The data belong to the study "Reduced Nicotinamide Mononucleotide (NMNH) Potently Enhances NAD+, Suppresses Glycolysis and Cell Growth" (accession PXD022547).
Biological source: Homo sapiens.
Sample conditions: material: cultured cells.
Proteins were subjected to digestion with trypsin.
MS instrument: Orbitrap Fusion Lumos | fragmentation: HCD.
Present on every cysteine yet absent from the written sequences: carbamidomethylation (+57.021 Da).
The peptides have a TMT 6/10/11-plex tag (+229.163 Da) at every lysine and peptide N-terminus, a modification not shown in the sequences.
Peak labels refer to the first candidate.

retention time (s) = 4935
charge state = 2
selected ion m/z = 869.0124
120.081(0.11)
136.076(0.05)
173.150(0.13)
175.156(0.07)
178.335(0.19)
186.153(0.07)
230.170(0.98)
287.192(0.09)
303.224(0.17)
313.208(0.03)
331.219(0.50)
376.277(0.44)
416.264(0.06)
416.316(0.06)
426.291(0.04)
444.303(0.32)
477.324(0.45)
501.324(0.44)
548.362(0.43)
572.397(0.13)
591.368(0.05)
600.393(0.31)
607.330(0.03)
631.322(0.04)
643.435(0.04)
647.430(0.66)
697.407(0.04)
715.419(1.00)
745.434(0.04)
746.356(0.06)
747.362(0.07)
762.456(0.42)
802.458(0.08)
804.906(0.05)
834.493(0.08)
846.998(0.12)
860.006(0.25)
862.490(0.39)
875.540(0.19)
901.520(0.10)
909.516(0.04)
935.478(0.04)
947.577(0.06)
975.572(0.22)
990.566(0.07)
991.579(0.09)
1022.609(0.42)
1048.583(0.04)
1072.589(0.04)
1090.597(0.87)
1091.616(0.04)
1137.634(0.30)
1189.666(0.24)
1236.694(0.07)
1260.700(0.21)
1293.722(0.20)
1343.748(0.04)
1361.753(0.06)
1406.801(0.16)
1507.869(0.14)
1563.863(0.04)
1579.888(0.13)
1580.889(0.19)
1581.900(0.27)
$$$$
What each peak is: 376.277 = y1, 477.324 = y2, 548.362 = y3, 647.430 = y4, 762.456 = y5, 875.540 = y6, 1022.609 = y7, 1137.634 = y8, 1236.694 = y9, 1293.722 = y10, 1406.801 = y11, 331.219 = b1, 444.303 = b2, 501.324 = b3, 600.393 = b4, 715.419 = b5, 862.490 = b6, 975.572 = b7, 1090.597 = b8, 1189.666 = b9, 1260.700 = b10, 1361.753 = b11, 745.434 = y5-NH3, 426.291 = b2-H2O, 697.407 = b5-H2O, 1072.589 = b8-H2O, 1343.748 = b11-H2O, 303.224 = a1, 572.397 = a4, 834.493 = a6, 947.577 = a7, 860.006 = p-H2O++, 120.081 = immonium F, 230.170 = cleaved tag
Shortlist:
1. TLGVDFIDVATK (confidence 0.99)
Elemental formula: C74[13C]8H135N15[15N]2O23
Mass error: -1.3 ppm
Matched intensity: 81%
Taxon: Homo sapiens
Observed mass: 1736.010 Da
Stretches of unproven order: none